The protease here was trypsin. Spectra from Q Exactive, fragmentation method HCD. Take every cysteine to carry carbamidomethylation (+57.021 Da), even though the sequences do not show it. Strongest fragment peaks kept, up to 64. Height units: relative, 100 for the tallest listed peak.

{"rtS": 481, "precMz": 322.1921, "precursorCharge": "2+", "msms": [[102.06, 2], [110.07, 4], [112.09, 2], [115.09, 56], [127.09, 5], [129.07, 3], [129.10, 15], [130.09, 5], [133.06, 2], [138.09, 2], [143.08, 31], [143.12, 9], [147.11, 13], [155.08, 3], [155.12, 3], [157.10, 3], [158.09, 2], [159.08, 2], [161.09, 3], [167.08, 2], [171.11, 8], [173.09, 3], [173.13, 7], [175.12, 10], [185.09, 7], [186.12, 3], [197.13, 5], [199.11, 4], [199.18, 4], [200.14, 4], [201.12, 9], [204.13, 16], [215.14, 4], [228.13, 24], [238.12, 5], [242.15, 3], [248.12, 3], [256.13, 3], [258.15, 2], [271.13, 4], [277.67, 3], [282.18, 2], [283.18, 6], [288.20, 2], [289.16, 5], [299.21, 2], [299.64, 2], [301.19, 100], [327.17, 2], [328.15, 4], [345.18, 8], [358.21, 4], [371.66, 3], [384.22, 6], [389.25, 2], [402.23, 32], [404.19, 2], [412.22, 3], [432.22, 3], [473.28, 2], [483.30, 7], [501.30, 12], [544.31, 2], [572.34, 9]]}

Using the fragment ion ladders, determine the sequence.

Converting the precursor at m/z 322.1921 (2+) to neutral mass gives 642.370 Da.

y series, C-terminal end first, starting from the mass of water plus a proton (19.018):
y1 147.11: +128.09 = K
y2 204.13: +57.02 = G
y3 301.19: +97.06 = P
y4 402.23: +101.04 = T
y5 501.30: +99.07 = V
y6 572.34: +71.04 = A
What remains between the final y ion and the whole peptide (MH+)? 71.04 = A

Take a proton (1.007) as the start and read the b series from the N-terminus:
b2 143.08: +142.07 = a gap consistent with A + A
b3 242.15: +99.07 = V

Match: AAVTPGK, calculated mass 642.370 Da.

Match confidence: 0.99
Labelled peaks: 115.09 = a2, 127.09 = PG-CO internal, 129.10 = y1-H2O, 130.09 = y1-NH3, 143.08 = b2, 143.12 = AV-CO internal, 147.11 = y1, 155.08 = PG internal, 171.11 = AV internal, 173.13 = VT-CO internal, 186.12 = y2-H2O, 199.11 = TP internal, 201.12 = VT internal, 204.13 = y2, 238.12 = TPG-H2O internal, 242.15 = b3, 256.13 = TPG internal, 277.67 = y6-H2O++, 283.18 = y3-H2O, 301.19 = y3, 384.22 = y4-H2O, 402.23 = y4, 483.30 = y5-H2O, 501.30 = y5, 572.34 = y6